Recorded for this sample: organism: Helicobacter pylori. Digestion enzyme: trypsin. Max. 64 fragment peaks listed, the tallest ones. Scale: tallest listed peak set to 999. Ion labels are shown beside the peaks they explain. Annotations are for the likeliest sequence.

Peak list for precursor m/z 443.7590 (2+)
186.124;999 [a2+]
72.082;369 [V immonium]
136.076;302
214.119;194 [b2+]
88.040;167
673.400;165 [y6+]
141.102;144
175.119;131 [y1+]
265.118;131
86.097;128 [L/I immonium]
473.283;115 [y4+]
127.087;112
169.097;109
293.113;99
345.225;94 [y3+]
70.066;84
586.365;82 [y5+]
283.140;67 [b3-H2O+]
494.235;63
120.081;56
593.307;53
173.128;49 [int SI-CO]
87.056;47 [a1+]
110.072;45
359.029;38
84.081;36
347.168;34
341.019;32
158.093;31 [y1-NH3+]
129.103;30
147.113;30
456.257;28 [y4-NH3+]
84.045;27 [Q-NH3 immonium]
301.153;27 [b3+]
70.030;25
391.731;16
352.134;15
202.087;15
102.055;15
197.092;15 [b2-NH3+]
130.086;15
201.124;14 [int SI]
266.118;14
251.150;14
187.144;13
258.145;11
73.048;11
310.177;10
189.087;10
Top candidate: NVSIQGLR (confidence 99%)
Formula: C37H67N13O12; Theoretical neutral mass: 885.5032 Da; Mass error: +0.3 ppm; Intensity explained: 60%; Backbone bonds with an ion: 5 of 7; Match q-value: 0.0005; Protein match: Fumarate reductase cytochrome b subunit (frdC, O06912); Species: Helicobacter pylori; Observed mass: 885.503 Da; Order taken from the database: N1-V2, G6-L7